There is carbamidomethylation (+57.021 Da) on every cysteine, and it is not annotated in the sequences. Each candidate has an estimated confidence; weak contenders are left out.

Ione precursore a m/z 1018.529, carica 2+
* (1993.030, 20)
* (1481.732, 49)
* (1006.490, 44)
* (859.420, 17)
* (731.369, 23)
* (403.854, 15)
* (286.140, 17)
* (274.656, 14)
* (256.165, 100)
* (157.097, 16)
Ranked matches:
1. GVVADITNFIFQNGGNIEK (0.90)
Elemental formula: C91H142N24O29
Theoretical neutral mass: 2035.0375 Da
Share of listed intensity explained: 84%
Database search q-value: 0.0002
Species: Nitrososphaera viennensis
Observed mass: 2035.043 Da
Order taken from the database: G1-V2, A4-I6, T7-I10, N13-K19
Fragment assignments: 731.369 = y7; 859.420 = y8 +Q; 1006.490 = y9 +F; 1481.732 = y13; 157.097 = b2 +GV; 256.165 = b3 +V; 286.140 = VAD internal

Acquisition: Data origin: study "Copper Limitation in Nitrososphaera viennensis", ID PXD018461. The sample material stems from Nitrososphaera viennensis EN76. Conditions of this sample: strain: EN76; material: cells; treatment: copper limitation (TETA chelator); time: 13 days; extract: TRIzol protein extract. The digest was prepared with trypsin. For these measurements the instrument was Q Exactive Plus. Note that fragments of known charge are reported as if singly charged.